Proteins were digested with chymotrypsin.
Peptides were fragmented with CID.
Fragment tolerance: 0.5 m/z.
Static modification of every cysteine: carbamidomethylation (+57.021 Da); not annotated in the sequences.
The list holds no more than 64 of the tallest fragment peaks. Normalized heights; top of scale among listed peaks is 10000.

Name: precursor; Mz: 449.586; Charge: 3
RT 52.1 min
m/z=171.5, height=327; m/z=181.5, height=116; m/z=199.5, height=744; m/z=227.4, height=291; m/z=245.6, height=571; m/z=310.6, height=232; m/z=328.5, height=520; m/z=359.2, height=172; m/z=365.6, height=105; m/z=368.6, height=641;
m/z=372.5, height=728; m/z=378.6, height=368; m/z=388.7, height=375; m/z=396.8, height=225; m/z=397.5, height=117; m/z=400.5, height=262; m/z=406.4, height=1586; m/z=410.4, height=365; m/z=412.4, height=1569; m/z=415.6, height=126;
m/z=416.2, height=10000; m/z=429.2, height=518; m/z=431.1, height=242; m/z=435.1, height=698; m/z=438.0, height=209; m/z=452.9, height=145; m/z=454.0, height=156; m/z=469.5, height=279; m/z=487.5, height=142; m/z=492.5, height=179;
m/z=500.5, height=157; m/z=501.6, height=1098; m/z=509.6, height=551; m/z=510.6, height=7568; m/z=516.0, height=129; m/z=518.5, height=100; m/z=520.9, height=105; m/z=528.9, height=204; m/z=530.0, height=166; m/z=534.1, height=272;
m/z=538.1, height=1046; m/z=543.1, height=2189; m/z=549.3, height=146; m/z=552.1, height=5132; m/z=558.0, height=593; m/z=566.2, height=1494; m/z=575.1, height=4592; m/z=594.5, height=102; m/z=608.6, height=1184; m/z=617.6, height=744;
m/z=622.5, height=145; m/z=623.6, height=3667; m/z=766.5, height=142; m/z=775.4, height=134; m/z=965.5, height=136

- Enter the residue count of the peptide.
  Residues: 12.

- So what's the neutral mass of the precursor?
  Using (m/z − 1.00728) × 3, the mass is 1345.736 Da.

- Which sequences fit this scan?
  TPEPRPSLSHLL (99%)

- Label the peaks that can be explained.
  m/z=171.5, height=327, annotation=a(2); m/z=181.5, height=116, annotation=unknown; m/z=199.5, height=744, annotation=b(2); m/z=227.4, height=291, annotation=y(2)-18; m/z=245.6, height=571, annotation=y(2); m/z=310.6, height=232, annotation=unknown; m/z=328.5, height=520, annotation=b(3); m/z=359.2, height=172, annotation=unknown; m/z=365.6, height=105, annotation=unknown; m/z=368.6, height=641, annotation=unknown;
m/z=372.5, height=728, annotation=unknown; m/z=378.6, height=368, annotation=unknown; m/z=388.7, height=375, annotation=unknown; m/z=396.8, height=225, annotation=unknown; m/z=397.5, height=117, annotation=unknown; m/z=400.5, height=262, annotation=unknown; m/z=406.4, height=1586, annotation=b(11)^3; m/z=410.4, height=365, annotation=unknown; m/z=412.4, height=1569, annotation=unknown; m/z=415.6, height=126, annotation=unknown;
m/z=416.2, height=10000, annotation=y(11)^3; m/z=429.2, height=518, annotation=unknown; m/z=431.1, height=242, annotation=b(8)-18^2; m/z=435.1, height=698, annotation=unknown; m/z=438.0, height=209, annotation=unknown; m/z=452.9, height=145, annotation=unknown; m/z=454.0, height=156, annotation=unknown; m/z=469.5, height=279, annotation=y(4); m/z=487.5, height=142, annotation=unknown; m/z=492.5, height=179, annotation=unknown;
m/z=500.5, height=157, annotation=unknown; m/z=501.6, height=1098, annotation=y(9)-18^2; m/z=509.6, height=551, annotation=unknown; m/z=510.6, height=7568, annotation=y(9)^2; m/z=516.0, height=129, annotation=unknown; m/z=518.5, height=100, annotation=unknown; m/z=520.9, height=105, annotation=unknown; m/z=528.9, height=204, annotation=unknown; m/z=530.0, height=166, annotation=unknown; m/z=534.1, height=272, annotation=unknown;
m/z=538.1, height=1046, annotation=unknown; m/z=543.1, height=2189, annotation=b(10)-18^2; m/z=549.3, height=146, annotation=unknown; m/z=552.1, height=5132, annotation=b(10)^2; m/z=558.0, height=593, annotation=unknown; m/z=566.2, height=1494, annotation=y(10)-18^2; m/z=575.1, height=4592, annotation=y(10)^2; m/z=594.5, height=102, annotation=unknown; m/z=608.6, height=1184, annotation=b(11)^2; m/z=617.6, height=744, annotation=unknown;
m/z=622.5, height=145, annotation=unknown; m/z=623.6, height=3667, annotation=y(11)^2; m/z=766.5, height=142, annotation=unknown; m/z=775.4, height=134, annotation=unknown; m/z=965.5, height=136, annotation=unknown

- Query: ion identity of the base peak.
  Ion: y(11)^3. m/z: 416.2. Corresponds to the last 11 residues (PEPRPSLSHLL), charge 3+.

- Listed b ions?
  b2, b3, b10 and b11.

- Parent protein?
  N-acetylmuramoyl-L-alanine amidase (PGLYRP2, Q96PD5), residues 289 to 300.